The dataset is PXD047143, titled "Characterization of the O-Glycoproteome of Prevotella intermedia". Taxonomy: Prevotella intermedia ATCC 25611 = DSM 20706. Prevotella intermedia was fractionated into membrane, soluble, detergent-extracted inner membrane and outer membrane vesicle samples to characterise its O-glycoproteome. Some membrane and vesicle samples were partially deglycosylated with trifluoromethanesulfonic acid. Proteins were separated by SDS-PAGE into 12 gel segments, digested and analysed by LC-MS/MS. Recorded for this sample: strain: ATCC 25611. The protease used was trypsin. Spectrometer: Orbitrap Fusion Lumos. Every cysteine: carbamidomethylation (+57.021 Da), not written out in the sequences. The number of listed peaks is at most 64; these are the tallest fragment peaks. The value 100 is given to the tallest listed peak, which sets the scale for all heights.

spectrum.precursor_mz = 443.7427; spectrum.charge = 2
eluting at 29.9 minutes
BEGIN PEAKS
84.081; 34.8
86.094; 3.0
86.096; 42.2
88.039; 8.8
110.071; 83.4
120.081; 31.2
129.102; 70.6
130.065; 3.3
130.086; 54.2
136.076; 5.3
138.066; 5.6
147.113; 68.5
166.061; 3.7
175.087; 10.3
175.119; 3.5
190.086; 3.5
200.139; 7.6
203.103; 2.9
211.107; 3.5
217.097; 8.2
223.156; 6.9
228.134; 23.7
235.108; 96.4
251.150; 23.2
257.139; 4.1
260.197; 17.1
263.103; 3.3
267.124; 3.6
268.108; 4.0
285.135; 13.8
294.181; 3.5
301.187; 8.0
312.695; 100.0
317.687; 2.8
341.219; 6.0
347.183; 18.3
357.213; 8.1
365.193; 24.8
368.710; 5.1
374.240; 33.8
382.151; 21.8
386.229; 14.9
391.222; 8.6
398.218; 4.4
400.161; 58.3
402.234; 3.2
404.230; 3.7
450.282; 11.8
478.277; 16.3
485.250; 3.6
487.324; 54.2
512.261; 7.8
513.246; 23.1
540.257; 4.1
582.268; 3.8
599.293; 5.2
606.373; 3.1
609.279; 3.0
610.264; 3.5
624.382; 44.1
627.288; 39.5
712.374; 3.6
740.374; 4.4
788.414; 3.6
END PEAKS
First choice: DFHLNIK - 0.99
Modifications: none; Molecular formula: C41H63N11O11; Calculated monoisotopic mass: 885.4709 Da; Mass error: -0.0 ppm; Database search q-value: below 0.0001
Peak assignments: 147.113 = y1 +K, 260.197 = y2 +I, 374.240 = y3 +N, 487.324 = y4 +L, 624.382 = y5 +H, 312.695 = y5(2+), 386.229 = y6(2+) +F, 263.103 = b2 +DF, 400.161 = b3 +H, 513.246 = b4 +L, 627.288 = b5 +N, 740.374 = b6 +I, 129.102 = y1-H2O, 130.086 = y1-NH3, 357.213 = y3-NH3, 382.151 = b3-H2O, 609.279 = b5-H2O, 610.264 = b5-NH3, 88.039 = a1, 235.108 = a2, 485.250 = a4, 599.293 = a5, 712.374 = a6, 200.139 = int LN-CO, 223.156 = int HL-CO, 228.134 = int LN, 251.150 = int HL, 257.139 = int FH-CO, 285.135 = int FH, 341.219 = int LNI, 365.193 = int HLN, 398.218 = int FHL, 478.277 = int HLNI, 512.261 = int FHLN, 84.081 = immonium K-NH3, 86.096 = immonium L/I, 110.071 = immonium H, 120.081 = immonium F